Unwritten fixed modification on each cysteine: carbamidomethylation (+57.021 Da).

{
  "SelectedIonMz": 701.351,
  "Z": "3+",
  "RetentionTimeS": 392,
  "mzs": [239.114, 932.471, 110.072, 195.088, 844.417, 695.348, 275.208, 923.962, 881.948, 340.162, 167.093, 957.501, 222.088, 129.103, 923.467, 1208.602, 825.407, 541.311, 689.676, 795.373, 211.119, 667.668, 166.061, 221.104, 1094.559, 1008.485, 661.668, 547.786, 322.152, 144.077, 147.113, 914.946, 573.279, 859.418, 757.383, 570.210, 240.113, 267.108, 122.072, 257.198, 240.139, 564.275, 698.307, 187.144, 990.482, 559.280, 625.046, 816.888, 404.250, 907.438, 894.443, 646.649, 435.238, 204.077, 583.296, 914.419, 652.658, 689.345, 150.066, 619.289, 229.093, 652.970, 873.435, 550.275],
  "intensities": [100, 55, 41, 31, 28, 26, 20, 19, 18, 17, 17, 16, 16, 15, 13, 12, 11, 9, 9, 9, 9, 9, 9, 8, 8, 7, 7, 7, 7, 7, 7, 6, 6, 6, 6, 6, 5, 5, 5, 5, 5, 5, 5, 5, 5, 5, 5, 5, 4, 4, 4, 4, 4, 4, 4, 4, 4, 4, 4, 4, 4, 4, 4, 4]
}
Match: THTINNNVNHLSSEHEKK
Reliability: near certain
Modified residues: none
Elemental formula: C87H140N30O31
Calculated monoisotopic mass: 2101.0301 Da
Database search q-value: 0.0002
Protein match: Uncharacterized protein (PF3D7_1404200, Q8IM52)
Taxon: Plasmodium falciparum
Annotation:
imm(H): 110.072
y1-H2O: 129.103
y1: 147.113
a2: 211.119
b2-H2O: 221.104
int(NN): 229.093
b2: 239.114
y2-H2O: 257.198
int(EH): 267.108
y2: 275.208
b3-H2O: 322.152
b3: 340.162
y3: 404.250
b4-H2O: 435.238
y4: 541.311
y9^2: 547.786
b10-H2O^2: 564.275
b10^2: 573.279
y17^3: 667.668
prec-H2O^3: 695.348
y6: 757.383
b7: 795.373
y14-NH3^2: 816.888
y14^2: 825.407
y7: 844.417
y15-NH3^2: 873.435
y15^2: 881.948
b8: 894.443
b16^2: 914.419
y16-H2O^2: 923.467
y16-NH3^2: 923.962
y16^2: 932.471
y8: 957.501
b9-H2O: 990.482
b9: 1008.485
y9: 1094.559
y10: 1208.602

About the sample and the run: Species of origin: Plasmodium falciparum 3D7. Recorded for this sample: strain: 3D7; material: gametocytes; extract: acid-extracted histones, in-gel digest. enzyme=trypsin. Measurements were performed with Q Exactive Plus as the instrument.